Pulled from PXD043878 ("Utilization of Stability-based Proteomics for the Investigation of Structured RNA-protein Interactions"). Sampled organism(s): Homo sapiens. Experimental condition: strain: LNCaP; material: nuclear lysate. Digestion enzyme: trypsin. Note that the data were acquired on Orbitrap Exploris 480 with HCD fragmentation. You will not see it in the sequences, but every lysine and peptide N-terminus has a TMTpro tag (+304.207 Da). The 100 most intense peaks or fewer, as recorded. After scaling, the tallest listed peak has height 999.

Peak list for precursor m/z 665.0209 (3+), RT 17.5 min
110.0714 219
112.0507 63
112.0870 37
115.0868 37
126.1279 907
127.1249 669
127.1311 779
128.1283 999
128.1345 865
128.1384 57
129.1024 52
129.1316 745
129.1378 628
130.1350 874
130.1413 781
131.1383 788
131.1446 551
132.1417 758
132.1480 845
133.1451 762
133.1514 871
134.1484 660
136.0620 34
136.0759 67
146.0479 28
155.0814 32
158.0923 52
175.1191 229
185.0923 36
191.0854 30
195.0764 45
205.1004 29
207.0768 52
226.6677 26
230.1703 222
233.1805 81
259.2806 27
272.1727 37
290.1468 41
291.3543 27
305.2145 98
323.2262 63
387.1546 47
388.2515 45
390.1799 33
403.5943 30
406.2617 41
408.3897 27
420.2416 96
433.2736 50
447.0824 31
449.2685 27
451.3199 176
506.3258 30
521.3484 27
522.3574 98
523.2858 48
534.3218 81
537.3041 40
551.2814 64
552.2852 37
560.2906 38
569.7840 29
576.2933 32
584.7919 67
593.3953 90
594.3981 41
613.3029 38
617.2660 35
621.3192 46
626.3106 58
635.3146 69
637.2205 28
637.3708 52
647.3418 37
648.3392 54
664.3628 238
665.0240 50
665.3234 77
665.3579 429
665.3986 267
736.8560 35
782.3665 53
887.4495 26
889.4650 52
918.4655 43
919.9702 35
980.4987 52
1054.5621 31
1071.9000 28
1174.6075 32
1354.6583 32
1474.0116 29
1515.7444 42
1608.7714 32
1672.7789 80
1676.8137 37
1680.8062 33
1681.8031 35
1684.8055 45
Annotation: 451.32 [y1 +K] | 522.36 [y2 +A] | 593.40 [y3 +A] | 980.50 [b6] | 584.79 [b8++ +TS] | 635.31 [b9++ +T] | 626.31 [b9-H2O++] | 665.02 [precursor+++] | 112.09 [imm(R-NH3)] | 305.21 [whole tag] | 126.13 [reporter ion] | 127.12 [reporter ion] | 127.13 [reporter ion] | 128.13 [reporter ion] | 128.13 [reporter ion] | 128.14 [reporter ion] | 129.13 [reporter ion] | 129.14 [reporter ion] | 130.14 [reporter ion] | 130.14 [reporter ion] | 131.14 [reporter ion] | 131.14 [reporter ion] | 132.14 [reporter ion] | 132.15 [reporter ion] | 133.15 [reporter ion] | 133.15 [reporter ion] | 134.15 [reporter ion] | 594.40 [y3 isotope]
Top candidate: SRSESETSTMAAK
Confidence: 0.90
Alternative assignments: none
Calculated monoisotopic mass: 1992.0443 Da
Precursor mass error: -1.7 ppm
Cleavages seen: 6 of 12
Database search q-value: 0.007
Source protein: Protein ARK2N (ARK2N, Q96B23)
Residues: 143-155
Organism: Homo sapiens
Observed mass: 1992.041 Da
Residues whose order the peaks leave open: S1-E6, T7-S8